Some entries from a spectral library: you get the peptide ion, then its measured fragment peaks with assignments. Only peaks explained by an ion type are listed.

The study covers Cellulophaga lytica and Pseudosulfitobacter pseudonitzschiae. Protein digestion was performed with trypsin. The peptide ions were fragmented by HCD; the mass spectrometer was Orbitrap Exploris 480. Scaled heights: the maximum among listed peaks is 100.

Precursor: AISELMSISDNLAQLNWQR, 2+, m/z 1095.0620
157.133 9 a2
175.119 13 y1
185.128 11 b2
217.082 12 internal SE
243.132 4 internal EL
254.150 4 b3-18
272.160 5 b3
303.178 14 y2
312.155 6 internal ISE-18
330.166 28 internal ISE
383.192 18 b4-18
401.204 34 b4
461.205 4 internal SELM
489.257 24 y3
496.279 7 b5-18
586.267 4 y4-17
603.300 40 y4
627.319 4 b6-18
645.328 10 b6
714.352 18 b7-18
716.383 34 y5
732.356 8 b7
827.428 9 b8-18
844.441 31 y6
915.479 46 y7
1028.562 12 y8
1142.608 24 y9
1257.631 27 y10
1326.655 5 y11-18
1327.652 10 b13-18
1344.667 100 y11
1457.753 24 y12
1527.753 7 y13-17
1544.781 48 y13
Estimated probability: 99%

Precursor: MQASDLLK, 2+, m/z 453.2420
101.071 4 Imm-Q
104.053 98 Imm-M
129.102 27 y1-18
130.086 15 y1-17
147.113 39 y1
175.071 2 internal SD-28
200.104 2 internal QA
203.066 2 internal SD
232.111 2 a2
243.080 15 b2-17
256.093 2 internal ASD-18
260.107 26 b2
260.197 18 y2
274.103 13 internal ASD
316.151 6 internal SDL
331.144 4 b3
373.281 14 y3
378.716 16 y7-18^2+
387.189 17 internal ASDL
402.161 2 internal QASD
444.726 3 p-17^2+
488.309 7 y4
533.202 2 b5
575.341 22 y5
646.378 100 y6
756.430 10 y7-18
757.411 51 y7-17
774.436 31 y7
Estimated probability: 99%

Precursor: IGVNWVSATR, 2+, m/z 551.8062
129.102 44 internal GV-28
143.118 13 a2
157.098 9 internal GV
159.091 22 Imm-W
171.113 33 b2
175.119 28 y1
270.184 11 b3
347.203 10 y3
384.222 10 b4
434.236 77 y4
486.741 8 y9-17^2+
533.304 94 y5
543.294 35 p-17^2+
719.386 65 y6
816.404 10 y7-17
833.428 100 y7
932.488 17 y8
989.507 71 y9
Estimated probability: 99%

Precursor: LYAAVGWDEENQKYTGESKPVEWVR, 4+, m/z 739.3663
136.076 64 Imm-Y
143.081 10 internal AA
159.092 12 Imm-W
175.119 7 y1
207.113 5 internal YA-28
216.112 6 internal GW-28
216.135 10 internal SK
235.108 9 internal YA
242.150 8 internal AAV
244.109 12 internal GW
249.160 100 a2
277.155 55 b2
299.172 6 internal AAVG
306.145 17 internal YAA
348.192 47 b3
359.135 7 internal GWD
391.235 6 a4
393.219 12 y6^2+
405.213 7 internal YAAV
419.229 19 b4
460.266 8 y3
500.785 7 y8^2+
589.314 6 y4
644.338 7 y11^2+
693.677 7 y17^3+
725.872 10 y12^2+
732.019 14 y18^3+
785.431 88 y6
789.918 8 y13^2+
794.049 22 y19^3+
813.058 99 y20^3+
846.082 49 y21^3+
869.759 26 y22^3+
893.438 40 y23^3+
910.970 16 y15^2+
975.491 15 y16^2+
1000.554 10 y8
1040.016 20 y17^2+
1089.020 9 y18-17^2+
1097.531 53 y18^2+
1190.565 14 y19^2+
1210.575 7 y20-17^2+
1219.077 48 y20^2+
1268.614 6 y21^2+
1287.671 7 y11
1450.738 6 y12
Estimated probability: 99%

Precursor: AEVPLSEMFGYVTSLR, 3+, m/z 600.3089
104.053 19 Imm-M
120.081 54 Imm-F
136.076 60 Imm-Y
173.092 34 a2
175.119 23 y1
201.087 60 b2
298.176 13 internal PLS
375.235 29 y3
427.218 20 internal PLSE
476.284 100 y4
575.351 72 y5
594.306 40 p-18^3+
726.367 30 b7
738.414 33 y6
795.431 90 y7
Estimated probability: 99%